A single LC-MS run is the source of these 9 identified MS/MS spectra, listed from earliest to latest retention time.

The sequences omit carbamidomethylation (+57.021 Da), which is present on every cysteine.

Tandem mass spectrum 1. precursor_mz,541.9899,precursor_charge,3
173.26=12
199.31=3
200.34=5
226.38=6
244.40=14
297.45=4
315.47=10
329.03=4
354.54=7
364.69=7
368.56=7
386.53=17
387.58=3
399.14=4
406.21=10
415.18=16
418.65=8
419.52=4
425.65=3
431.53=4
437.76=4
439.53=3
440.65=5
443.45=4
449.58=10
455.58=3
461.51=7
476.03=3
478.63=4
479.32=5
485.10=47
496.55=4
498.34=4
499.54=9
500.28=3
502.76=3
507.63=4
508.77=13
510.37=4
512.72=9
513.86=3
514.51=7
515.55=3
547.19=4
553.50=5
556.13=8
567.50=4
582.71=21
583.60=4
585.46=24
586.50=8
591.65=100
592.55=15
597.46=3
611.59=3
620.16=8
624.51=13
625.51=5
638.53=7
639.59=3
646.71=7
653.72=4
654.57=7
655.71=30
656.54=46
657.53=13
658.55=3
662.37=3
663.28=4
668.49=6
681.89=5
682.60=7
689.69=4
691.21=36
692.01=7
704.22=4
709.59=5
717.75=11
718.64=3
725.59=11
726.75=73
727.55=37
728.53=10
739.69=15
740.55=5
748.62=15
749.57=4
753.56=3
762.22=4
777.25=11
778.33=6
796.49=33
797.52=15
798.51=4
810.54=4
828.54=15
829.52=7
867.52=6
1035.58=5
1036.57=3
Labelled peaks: b(2) (173.26) | b(3) (244.40) | b(4) (315.47) | y(4) (386.53) | y(4) M+1 (387.58) | y(9)++ (415.18) | b(5) (443.45) | b(10)++ (449.58) | b(11)++ (485.10) | y(17)+++ (508.77) | y(5) (514.51) | y(6) (585.46) | y(6) M+1 (586.50) | y(13)++ (591.65) | b(14)++ (620.16) | y(14)++ (655.71) | y(7) (656.54) | y(7) M+1 (657.53) | y(15)++ (691.21) | y(16)-H2O++ (717.75) | y(16)++ (726.75) | b(17)++ (739.69) | b(9) (796.49) | b(9) M+1 (797.52) | y(9) (828.54) | y(9) M+1 (829.52)
Proposed peptide: TAAAKPAGKTAAAKPAAK
Match confidence: very high
Calculated monoisotopic mass: 1622.9468 Da | From protein: Polyhydroxyalkanoate granule-associated protein GA2 (PP_5007, Q88D21) | Precursor neutral mass: 1622.948 Da

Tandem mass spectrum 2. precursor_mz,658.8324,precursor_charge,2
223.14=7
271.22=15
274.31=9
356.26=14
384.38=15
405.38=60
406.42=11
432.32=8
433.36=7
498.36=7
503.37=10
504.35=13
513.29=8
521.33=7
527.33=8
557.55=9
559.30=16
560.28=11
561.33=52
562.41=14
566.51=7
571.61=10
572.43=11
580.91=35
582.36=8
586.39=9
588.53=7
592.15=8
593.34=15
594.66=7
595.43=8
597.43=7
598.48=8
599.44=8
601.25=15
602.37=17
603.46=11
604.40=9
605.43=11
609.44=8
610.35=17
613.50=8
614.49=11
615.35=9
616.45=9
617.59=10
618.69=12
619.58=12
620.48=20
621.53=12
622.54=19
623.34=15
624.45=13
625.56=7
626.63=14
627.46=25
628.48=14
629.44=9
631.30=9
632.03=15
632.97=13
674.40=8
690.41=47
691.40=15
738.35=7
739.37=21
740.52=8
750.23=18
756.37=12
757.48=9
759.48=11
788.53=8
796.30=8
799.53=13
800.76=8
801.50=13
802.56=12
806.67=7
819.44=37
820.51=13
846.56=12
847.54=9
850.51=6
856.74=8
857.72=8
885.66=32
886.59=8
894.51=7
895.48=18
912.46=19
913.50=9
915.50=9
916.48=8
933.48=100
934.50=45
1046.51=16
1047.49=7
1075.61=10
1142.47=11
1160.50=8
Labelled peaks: b(3) (271.22) | y(2) (274.31) | a(4) (356.26) | b(4) (384.38) | y(3) (405.38) | y(3) M+1 (406.42) | b(5) (498.36) | y(4) (504.35) | y(5) (561.33) | y(5) M+1 (562.41) | y(10)++ (580.91) | a(6) (599.44) | b(6)-H2O (609.44) | b(6)-NH3 (610.35) | b(6) (627.46) | y(6) (690.41) | y(6) M+1 (691.40) | b(7)-H2O (738.35) | b(7)-NH3 (739.37) | b(7)-NH3 M+1 (740.52) | b(7) (756.37) | b(8)-NH3 (796.30) | y(7) (819.44) | y(7) M+1 (820.51) | b(9)-H2O (894.51) | b(9)-NH3 (895.48) | b(9) (912.46) | b(9) M+1 (913.50) | y(8)-H2O (915.50) | y(8) (933.48) | y(8) M+1 (934.50) | y(9) (1046.51) | y(9) M+1 (1047.49) | y(10) (1160.50)
Proposed peptide: GVNINEEGVMVR
Match confidence: very high
Calculated monoisotopic mass: 1315.6554 Da | From protein: Adhesin (PP_0765, Q88PT3) | Precursor neutral mass: 1315.650 Da

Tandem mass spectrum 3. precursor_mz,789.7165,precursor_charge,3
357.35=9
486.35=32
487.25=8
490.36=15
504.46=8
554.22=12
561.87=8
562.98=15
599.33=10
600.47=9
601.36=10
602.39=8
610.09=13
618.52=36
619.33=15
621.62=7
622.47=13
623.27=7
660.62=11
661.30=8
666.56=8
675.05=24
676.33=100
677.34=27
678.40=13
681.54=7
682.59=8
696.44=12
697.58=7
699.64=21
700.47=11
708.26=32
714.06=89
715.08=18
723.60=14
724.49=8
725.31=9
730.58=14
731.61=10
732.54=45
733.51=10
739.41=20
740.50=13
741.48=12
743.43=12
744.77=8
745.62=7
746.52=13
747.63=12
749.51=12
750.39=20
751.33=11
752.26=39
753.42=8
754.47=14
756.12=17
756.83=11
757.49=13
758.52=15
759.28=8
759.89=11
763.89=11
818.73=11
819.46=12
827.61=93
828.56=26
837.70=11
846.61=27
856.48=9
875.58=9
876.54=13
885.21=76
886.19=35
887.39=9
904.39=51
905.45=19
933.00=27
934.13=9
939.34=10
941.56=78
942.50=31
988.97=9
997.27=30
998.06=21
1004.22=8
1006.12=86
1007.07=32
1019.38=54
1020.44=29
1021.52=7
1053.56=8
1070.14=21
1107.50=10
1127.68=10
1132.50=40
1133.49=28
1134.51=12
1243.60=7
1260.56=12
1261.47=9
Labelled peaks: y(4) (490.36) | b(10)++ (554.22) | b(5) (599.33) | b(11)++ (618.52) | b(12)++ (675.05) | y(6) (676.33) | y(6) M+1 (677.34) | y(19)+++ (714.06) | b(13)++ (732.54) | y(20)+++ (752.26) | y(13)++ (756.83) | y(15)++ (827.61) | b(15)++ (846.61) | b(8) (856.48) | y(16)++ (885.21) | y(8) (904.39) | y(8) M+1 (905.45) | b(17)++ (939.34) | y(17)++ (941.56) | b(18)++ (1004.22) | y(18)++ (1006.12) | y(9) (1019.38) | y(9) M+1 (1020.44) | b(19)++ (1053.56) | y(19)++ (1070.14) | b(10) (1107.50) | y(20)++ (1127.68) | y(10) (1132.50) | y(10) M+1 (1133.49) | y(11)-NH3 (1243.60) | y(11) (1260.56) | y(11) M+1 (1261.47)
Proposed peptide: IDKELDAANHQLDEVGEEVSR
Match confidence: very high
Calculated monoisotopic mass: 2366.1350 Da | From protein: Poly granule-associated protein (PP_5008, Q88D20) | Precursor neutral mass: 2366.128 Da

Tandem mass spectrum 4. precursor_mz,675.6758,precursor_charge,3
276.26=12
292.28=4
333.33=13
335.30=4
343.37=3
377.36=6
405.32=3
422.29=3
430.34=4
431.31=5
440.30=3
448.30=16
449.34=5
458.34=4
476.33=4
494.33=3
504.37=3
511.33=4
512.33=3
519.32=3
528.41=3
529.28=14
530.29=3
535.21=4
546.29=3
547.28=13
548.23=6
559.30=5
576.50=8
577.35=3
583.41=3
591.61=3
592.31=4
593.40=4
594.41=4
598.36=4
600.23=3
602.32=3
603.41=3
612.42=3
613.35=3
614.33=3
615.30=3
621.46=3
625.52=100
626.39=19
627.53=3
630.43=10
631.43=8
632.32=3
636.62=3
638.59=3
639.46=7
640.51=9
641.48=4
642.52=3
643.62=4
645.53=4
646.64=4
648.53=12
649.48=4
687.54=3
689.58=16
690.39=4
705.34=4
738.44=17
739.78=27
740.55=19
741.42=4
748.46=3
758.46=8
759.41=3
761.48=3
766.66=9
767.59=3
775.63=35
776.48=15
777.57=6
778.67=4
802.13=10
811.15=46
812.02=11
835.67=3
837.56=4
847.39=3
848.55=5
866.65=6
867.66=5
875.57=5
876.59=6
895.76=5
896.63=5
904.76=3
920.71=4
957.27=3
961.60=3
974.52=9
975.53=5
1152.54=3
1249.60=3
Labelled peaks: y(2) (276.26) | b(3) (292.28) | b(4) (405.32) | a(5) (448.30) | b(5)-H2O (458.34) | b(5) (476.33) | y(4) (504.37) | b(6)-H2O (529.28) | b(6)-H2O M+1 (530.29) | b(6) (547.28) | b(6) M+1 (548.23) | y(11)++ (625.52) | b(7)-H2O (630.43) | b(7) (648.53) | b(7) M+1 (649.48) | y(13)++ (689.58) | b(8) (705.34) | y(6) (738.44) | y(14)++ (739.78) | b(9)-H2O (758.46) | b(9)-H2O M+1 (759.41) | b(16)++ (761.48) | y(15)-H2O++ (766.66) | y(15)++ (775.63) | y(16)-H2O++ (802.13) | y(16)++ (811.15) | y(7) (837.56)
Proposed peptide: AYGIAATGAPPMSVPHLDTR
Match confidence: very high
Calculated monoisotopic mass: 2024.0149 Da | From protein: Probable malate:quinone oxidoreductase 3 (mqo3, Q88IS4) | Precursor neutral mass: 2024.006 Da

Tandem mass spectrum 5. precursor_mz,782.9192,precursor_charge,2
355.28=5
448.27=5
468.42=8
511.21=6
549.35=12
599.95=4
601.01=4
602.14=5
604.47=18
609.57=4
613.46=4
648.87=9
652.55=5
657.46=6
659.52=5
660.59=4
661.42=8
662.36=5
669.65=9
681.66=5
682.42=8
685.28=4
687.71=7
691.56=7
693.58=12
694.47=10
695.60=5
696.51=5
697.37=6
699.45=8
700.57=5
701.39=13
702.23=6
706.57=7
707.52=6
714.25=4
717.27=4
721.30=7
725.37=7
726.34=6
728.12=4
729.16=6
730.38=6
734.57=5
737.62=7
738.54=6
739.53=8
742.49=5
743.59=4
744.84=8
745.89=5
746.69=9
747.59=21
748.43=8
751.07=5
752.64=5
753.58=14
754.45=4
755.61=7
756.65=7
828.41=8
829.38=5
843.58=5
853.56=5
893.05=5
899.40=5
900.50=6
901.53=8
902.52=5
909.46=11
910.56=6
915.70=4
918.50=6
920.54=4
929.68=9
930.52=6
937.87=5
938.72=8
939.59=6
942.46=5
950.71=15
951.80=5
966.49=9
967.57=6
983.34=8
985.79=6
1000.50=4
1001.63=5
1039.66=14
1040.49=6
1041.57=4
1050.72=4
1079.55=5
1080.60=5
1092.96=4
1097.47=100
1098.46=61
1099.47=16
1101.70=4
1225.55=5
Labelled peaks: b(4) (468.42) | y(10)++ (549.35) | y(11)-H2O++ (604.47) | y(6)-NH3 (682.42) | y(6) (699.45) | b(7) (737.62) | y(7) (828.41) | b(9)-NH3 (920.54) | y(9) (1000.50) | y(10)-H2O (1079.55) | y(10) (1097.47) | y(10) M+1 (1098.46)
Proposed peptide: LILQPTAEANFYGK
Match confidence: very high
Calculated monoisotopic mass: 1563.8297 Da | From protein: Copper resistance protein B (copB-II, Q88C04) | Precursor neutral mass: 1563.824 Da

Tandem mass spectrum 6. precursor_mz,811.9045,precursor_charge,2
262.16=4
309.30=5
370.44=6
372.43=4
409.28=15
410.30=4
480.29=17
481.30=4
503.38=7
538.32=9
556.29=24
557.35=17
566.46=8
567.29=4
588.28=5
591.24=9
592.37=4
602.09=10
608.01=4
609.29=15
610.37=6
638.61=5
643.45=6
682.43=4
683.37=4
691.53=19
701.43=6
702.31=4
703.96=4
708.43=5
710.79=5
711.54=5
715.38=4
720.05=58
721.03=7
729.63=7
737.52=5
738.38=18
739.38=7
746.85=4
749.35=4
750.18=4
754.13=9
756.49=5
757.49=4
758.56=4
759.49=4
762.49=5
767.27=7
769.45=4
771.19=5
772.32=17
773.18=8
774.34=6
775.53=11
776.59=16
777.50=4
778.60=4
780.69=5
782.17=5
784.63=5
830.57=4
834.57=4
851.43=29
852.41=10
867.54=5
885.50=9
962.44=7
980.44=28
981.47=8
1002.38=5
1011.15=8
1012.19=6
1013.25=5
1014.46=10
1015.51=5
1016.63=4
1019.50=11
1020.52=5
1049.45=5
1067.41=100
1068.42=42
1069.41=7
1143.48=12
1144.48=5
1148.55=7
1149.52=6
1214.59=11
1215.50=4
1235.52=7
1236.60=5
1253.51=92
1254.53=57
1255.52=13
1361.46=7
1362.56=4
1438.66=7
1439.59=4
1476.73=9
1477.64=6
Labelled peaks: y(2) (262.16) | y(3) (409.28) | y(3) M+1 (410.30) | y(4) (480.29) | y(4) M+1 (481.30) | b(5)-H2O (538.32) | b(5) (556.29) | y(5)-H2O (591.24) | y(5) (609.29) | y(5) M+1 (610.37) | b(6) (643.45) | y(11)++ (691.53) | y(12)++ (720.05) | y(6) (738.38) | y(6) M+1 (739.38) | b(7) (772.32) | b(7) M+1 (773.18) | y(13)++ (776.59) | y(7) (851.43) | y(7) M+1 (852.41) | b(8)-H2O (867.54) | b(8) (885.50) | y(8)-H2O (962.44) | y(8) (980.44) | y(8) M+1 (981.47) | b(9) (1014.46) | b(9) M+1 (1015.51) | y(9)-H2O (1049.45) | y(9) (1067.41) | y(9) M+1 (1068.42) | b(10) (1143.48) | b(10) M+1 (1144.48) | b(11) (1214.59) | b(11) M+1 (1215.50) | y(10)-H2O (1235.52) | y(10) (1253.51) | y(10) M+1 (1254.53) | y(12) (1438.66) | y(12) M+1 (1439.59) | b(13) (1476.73) | b(13) M+1 (1477.64)
Proposed peptide: ALGKWSELEEAFDK
Match confidence: very high
Calculated monoisotopic mass: 1621.7988 Da | From protein: Polyhydroxyalkanoate granule-associated protein GA2 (PP_5007, Q88D21) | Precursor neutral mass: 1621.794 Da

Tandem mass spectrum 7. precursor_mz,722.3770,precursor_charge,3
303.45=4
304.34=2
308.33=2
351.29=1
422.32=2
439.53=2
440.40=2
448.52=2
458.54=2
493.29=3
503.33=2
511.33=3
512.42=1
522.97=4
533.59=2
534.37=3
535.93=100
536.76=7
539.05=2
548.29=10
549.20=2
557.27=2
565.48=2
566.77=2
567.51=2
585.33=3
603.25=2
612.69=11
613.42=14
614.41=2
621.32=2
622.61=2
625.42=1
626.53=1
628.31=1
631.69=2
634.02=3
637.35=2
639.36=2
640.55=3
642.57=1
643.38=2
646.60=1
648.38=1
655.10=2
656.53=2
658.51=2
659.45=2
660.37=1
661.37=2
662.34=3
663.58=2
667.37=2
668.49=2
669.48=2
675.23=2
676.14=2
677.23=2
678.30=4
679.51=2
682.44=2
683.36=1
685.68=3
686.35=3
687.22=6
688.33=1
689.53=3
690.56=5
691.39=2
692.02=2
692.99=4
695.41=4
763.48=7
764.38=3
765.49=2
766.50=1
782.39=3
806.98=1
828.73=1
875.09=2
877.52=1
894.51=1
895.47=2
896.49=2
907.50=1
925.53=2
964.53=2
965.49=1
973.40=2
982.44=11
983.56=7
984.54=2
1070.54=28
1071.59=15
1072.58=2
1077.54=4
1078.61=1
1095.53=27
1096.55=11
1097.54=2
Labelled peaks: b(6) (511.33) | y(10)++ (535.93) | b(14)++ (548.29) | b(8) (639.36) | y(13)++ (656.53) | y(7) (763.48) | y(7) M+1 (764.38) | y(9) (973.40) | b(13) (982.44) | b(13) M+1 (983.56) | y(10) (1070.54) | y(10) M+1 (1071.59) | b(14) (1095.53) | b(14) M+1 (1096.55)
Proposed peptide: EAPAAAGATGGAGIPPIPAVDFSK
Match confidence: high
Calculated monoisotopic mass: 2164.1164 Da | From protein: Acetyltransferase component of pyruvate dehydrogenase complex (aceF, Q88QZ6) | Precursor neutral mass: 2164.109 Da

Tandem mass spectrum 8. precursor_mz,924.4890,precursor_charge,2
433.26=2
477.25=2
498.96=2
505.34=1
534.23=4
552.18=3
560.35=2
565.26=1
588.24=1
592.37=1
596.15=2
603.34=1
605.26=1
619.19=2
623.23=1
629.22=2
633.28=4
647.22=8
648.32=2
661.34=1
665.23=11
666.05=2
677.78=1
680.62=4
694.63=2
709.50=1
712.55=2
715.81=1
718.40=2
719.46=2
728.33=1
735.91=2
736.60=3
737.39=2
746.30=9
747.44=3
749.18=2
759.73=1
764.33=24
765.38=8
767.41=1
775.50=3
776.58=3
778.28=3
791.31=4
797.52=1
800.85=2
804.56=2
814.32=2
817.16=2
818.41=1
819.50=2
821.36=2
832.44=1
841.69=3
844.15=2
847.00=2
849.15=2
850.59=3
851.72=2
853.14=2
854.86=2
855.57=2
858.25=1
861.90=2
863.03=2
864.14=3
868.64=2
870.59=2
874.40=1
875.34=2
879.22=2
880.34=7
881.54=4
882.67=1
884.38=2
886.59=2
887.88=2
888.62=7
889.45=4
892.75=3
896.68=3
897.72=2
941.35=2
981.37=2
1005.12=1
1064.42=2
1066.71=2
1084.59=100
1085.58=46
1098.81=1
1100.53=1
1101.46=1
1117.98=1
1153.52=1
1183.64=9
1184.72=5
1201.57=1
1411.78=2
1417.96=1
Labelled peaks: y(5) (433.26) | b(5) (552.18) | b(6)-H2O (647.22) | b(6)-H2O M+1 (648.32) | b(6) (665.23) | b(6) M+1 (666.05) | b(7)-H2O or y(8) (746.30) | b(7) (764.33) | b(7) M+1 (765.38) | y(12) (1084.59) | y(12) M+1 (1085.58) | y(13) (1183.64) | y(13) M+1 (1184.72) | y(15) (1411.78)
Proposed peptide: SGYEDLVPAGIVLTGGTAK
Match confidence: very high
Calculated monoisotopic mass: 1846.9676 Da | From protein: Cell division protein FtsA (ftsA, Q88N72) | Precursor neutral mass: 1846.963 Da

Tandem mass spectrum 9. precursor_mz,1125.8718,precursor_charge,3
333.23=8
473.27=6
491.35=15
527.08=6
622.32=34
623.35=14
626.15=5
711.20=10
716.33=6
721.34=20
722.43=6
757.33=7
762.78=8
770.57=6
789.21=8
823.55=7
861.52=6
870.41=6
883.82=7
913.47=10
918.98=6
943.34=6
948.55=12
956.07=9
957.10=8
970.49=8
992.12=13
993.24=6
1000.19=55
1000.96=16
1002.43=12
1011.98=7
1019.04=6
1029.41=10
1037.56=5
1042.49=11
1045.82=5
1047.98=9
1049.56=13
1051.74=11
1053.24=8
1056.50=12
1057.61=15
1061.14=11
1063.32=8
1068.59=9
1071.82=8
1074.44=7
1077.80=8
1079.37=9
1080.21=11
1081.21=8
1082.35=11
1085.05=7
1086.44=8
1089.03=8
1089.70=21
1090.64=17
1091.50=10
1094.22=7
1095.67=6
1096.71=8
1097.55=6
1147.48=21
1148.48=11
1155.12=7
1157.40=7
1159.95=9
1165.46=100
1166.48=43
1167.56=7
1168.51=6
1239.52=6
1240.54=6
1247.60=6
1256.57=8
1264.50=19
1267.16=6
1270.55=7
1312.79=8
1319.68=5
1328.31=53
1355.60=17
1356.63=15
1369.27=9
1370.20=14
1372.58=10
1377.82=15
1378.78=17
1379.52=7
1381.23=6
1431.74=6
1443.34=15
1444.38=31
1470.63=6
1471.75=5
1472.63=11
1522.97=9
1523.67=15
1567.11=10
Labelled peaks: y(3) (333.23) | y(5)-H2O (473.27) | y(5) (491.35) | y(6) (622.32) | y(6) M+1 (623.35) | y(7) (721.34) | y(7) M+1 (722.43) | y(9) (948.55) | b(20)++ (1000.19) | b(11) (1029.41) | y(20)-H2O++ (1051.74) | b(21)++ (1056.50) | y(11)-H2O (1147.48) | y(11)-H2O M+1 (1148.48) | b(12) (1157.40) | y(11) (1165.46) | y(11) M+1 (1166.48) | b(13)-NH3 (1239.52) | y(12)-NH3 (1247.60) | b(13) (1256.57) | y(12) (1264.50) | b(26)++ (1328.31) | b(14) (1355.60) | b(14) M+1 (1356.63) | y(13) or b(27)++ (1377.82) | y(14)-NH3 (1431.74) | b(28)++ (1443.34) | b(15) (1470.63)
Proposed peptide: ASGADDVLDNAQVVDSLEQALVGCNLVMGTSAR
Match confidence: high
Calculated monoisotopic mass: 3374.6082 Da | From protein: tRNA (cytidine/uridine-2'-O-)-methyltransferase TrmJ (trmJ, Q88PL1) | Precursor neutral mass: 3374.594 Da

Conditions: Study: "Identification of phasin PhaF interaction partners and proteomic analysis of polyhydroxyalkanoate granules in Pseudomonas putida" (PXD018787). The biological material was derived from Pseudomonas putida KT2440. Pull-down eluates or isolated PHA granules run briefly on SDS-PAGE, two gel slices trypsin-digested; nanoLC on Acclaim PepMap C18 (110 min gradient), LTQ-Orbitrap Velos positive mode, top-15 CID. Experimental condition: strain: KT2440; material: soluble cell lysate, Ni-Sepharose eluate; treatment: His6-PhaF bait pull-down; medium: M63 nitrogen-limited minimal medium with 15 mM sodium octanoate; time: 24 hours; extract: Ni-Sepharose affinity elution. The digestion used trypsin. Fragment spectra were generated by CID and measured on LTQ Orbitrap Velos. MS2 resolution: low (0.5 m/z tolerance).